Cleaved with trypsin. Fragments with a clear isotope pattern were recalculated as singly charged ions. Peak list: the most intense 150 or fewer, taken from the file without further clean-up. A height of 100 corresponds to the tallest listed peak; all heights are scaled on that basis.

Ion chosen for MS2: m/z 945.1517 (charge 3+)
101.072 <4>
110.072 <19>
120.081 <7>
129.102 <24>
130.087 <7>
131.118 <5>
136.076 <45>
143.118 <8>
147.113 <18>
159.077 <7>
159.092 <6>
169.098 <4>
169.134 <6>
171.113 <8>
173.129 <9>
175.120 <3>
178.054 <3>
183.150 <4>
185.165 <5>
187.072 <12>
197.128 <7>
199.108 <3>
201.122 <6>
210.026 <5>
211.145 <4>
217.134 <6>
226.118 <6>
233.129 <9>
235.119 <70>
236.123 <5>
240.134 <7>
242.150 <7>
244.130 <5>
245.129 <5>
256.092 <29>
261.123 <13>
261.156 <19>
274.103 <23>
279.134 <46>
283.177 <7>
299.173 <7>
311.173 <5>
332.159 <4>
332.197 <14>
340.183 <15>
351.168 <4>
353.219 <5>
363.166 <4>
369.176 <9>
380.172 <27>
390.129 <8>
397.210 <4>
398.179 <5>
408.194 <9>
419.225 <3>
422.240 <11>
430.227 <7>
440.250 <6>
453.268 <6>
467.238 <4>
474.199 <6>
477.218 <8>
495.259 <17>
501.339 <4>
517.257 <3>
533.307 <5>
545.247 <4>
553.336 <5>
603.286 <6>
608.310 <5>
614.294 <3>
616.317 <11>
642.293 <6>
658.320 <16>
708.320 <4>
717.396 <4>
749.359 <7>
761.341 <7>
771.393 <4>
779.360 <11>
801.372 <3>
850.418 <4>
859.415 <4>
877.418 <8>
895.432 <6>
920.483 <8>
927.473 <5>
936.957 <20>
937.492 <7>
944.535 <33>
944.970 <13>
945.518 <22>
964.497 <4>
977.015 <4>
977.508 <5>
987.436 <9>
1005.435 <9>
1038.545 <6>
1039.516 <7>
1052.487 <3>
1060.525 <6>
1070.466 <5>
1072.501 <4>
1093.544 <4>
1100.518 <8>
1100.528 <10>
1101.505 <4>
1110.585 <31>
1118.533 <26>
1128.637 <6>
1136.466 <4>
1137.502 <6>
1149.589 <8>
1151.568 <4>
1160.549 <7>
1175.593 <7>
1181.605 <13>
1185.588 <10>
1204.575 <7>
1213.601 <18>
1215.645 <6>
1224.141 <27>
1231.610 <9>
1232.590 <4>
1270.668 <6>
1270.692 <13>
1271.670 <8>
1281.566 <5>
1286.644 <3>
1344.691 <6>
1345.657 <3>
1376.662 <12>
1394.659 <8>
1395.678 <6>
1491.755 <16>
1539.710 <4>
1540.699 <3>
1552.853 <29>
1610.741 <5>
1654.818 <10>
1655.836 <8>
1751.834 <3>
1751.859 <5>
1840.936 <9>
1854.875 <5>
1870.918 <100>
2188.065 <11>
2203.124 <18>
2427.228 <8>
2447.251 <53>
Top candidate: DASIPFSYLGTEPGKPIGYSHDLQLK
Conf.: probable
Other possibilities: none
Mods: none; Calculated monoisotopic mass: 2832.4334 Da; Cleavages seen: 12 of 25; Precursor neutral mass: 2832.433 Da; Residues whose order the peaks leave open: D1-A2, S7-Y8, G10-E12, P13-K15, P16-I17, G18-D22, L23-L25
Peak identities: 2447.251 (y22), 136.076 (immonium Y), 1552.853 (y14), 256.092 (b3-H2O), 1224.141 (y22(2+)), 129.102 (y1-H2O), 274.103 (b3), 110.072 (immonium H), 147.113 (y1), 2203.124 (y20), 187.072 (b2), 1100.528 (b21-H2O(2+)), 369.176 (b4-H2O), 920.483 (y17(2+)), 1271.670 (y23-H2O(2+)), 130.087 (y1-NH3), 159.077 (a2), 283.177 (int. PGK), 120.081 (immonium F), 1175.593 (y21(2+)), 1060.525 (y9), 1270.668 (y11), 608.310 (int. PFSYL), 977.508 (y18(2+) isotope), 332.159 (int. PFS), 101.072 (immonium Q), 977.015 (y18(2+)), 501.339 (y4), 1093.544 (y20-NH3(2+))